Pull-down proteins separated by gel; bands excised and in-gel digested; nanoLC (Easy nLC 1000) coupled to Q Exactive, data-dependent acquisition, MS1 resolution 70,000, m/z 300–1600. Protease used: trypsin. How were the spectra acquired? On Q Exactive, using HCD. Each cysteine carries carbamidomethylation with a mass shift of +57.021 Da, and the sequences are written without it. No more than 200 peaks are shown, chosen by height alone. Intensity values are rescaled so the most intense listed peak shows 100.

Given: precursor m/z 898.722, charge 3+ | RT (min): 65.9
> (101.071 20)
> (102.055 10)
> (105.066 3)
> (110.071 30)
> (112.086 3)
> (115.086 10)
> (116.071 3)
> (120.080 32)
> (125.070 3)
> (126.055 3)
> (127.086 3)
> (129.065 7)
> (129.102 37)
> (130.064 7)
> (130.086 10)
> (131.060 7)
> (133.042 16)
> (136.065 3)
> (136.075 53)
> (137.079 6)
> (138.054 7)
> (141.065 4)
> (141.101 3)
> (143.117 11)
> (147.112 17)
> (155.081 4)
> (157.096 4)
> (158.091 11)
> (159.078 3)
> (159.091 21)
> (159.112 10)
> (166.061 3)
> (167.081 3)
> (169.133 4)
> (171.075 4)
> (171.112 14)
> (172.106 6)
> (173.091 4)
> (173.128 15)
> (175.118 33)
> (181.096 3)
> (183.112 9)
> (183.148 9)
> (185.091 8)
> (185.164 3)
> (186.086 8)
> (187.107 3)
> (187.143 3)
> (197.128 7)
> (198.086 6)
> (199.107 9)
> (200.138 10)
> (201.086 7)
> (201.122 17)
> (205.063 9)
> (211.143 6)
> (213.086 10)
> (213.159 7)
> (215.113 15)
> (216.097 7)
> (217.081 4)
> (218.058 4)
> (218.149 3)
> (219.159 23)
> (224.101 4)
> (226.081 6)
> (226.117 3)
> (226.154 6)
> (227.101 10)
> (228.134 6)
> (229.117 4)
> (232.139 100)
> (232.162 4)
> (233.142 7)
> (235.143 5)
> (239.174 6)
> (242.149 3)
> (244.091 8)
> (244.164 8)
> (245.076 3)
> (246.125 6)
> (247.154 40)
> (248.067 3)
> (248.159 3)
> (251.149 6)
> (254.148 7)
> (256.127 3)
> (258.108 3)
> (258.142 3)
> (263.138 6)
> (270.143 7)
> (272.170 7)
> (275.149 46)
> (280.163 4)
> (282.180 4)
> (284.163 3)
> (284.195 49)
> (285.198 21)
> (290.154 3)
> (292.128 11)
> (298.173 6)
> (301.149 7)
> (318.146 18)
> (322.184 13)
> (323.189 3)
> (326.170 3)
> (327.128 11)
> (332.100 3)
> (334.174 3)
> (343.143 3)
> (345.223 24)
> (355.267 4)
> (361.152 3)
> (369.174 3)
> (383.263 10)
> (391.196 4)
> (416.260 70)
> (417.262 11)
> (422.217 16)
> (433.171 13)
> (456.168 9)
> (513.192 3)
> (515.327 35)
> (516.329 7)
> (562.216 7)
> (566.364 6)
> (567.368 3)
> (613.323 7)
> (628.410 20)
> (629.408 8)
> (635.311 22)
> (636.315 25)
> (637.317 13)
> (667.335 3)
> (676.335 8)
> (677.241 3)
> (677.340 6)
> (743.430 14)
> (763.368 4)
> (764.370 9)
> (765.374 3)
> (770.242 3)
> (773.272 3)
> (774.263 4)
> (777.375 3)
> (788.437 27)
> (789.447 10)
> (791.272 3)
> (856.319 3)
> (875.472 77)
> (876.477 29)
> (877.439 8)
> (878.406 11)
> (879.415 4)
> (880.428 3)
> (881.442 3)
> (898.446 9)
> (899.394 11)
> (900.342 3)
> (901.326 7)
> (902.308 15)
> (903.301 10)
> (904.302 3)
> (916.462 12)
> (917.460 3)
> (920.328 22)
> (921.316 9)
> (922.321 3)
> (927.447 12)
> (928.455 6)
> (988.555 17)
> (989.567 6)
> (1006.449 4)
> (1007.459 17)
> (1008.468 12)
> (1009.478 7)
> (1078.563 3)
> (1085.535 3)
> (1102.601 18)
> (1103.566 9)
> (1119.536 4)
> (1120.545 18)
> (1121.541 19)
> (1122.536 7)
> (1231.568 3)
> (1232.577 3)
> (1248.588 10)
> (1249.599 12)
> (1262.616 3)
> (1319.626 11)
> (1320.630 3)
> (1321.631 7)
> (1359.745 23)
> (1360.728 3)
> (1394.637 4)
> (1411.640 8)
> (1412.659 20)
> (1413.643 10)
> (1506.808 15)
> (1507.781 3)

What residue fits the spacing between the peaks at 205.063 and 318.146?
The gap equals 113.083 and corresponds to leucine or isoleucine (L/I), which has a residue mass of 113.084.

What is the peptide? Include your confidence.
- M[Oxidation]GLDEDNEPDNEGCNLSCLVAIGR (prob. 0.99)

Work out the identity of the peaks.
| m/z | ion |
|---|---|
| 175.118 | y1 |
| 232.139 | y2 |
| 345.223 | y3 |
| 416.260 | y4 |
| 515.327 | y5 |
| 628.410 | y6 |
| 788.437 | y7 |
| 875.472 | y8 |
| 988.555 | y9 |
| 1102.601 | y10 |
| 205.063 | b2 |
| 318.146 | b3 |
| 433.171 | b4 |
| 562.216 | b5 |
| 677.241 | b6 |
| 920.328 | b8 |
| 158.091 | y1-17 |
| 215.113 | y2-17 |
| 141.065 | b2-64 |
| 254.148 | b3-64 |
| 369.174 | b4-64 |
| 773.272 | b7-18 |
| 774.263 | b7-17 |
| 902.308 | b8-18 |
| 290.154 | a3 |
| 242.149 | internal-AIG |
| 284.195 | internal-LVA |
| 327.128 | internal-PDN |
| 332.100 | internal-GCN |
| 343.143 | internal-LSC-18 |
| 361.152 | internal-LSC |
| 456.168 | internal-DNEP |
| 513.192 | internal-PDNEG |
| 102.055 | immonium E |
| 112.086 | immonium R-17 |
| 133.042 | immonium C(cam) |
| 233.142 | y2 13C |
| 285.198 | internal-LVA 13C |
| 417.262 | y4 13C |
| 516.329 | y5 13C |
| 629.408 | y6 13C |
| 789.447 | y7 13C |
| 876.477 | y8 13C |
| 989.567 | y9 13C |

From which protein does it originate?
Basic helix-loop-helix ARNT-like protein 1 (BMAL1, O00327), residues 296 to 319.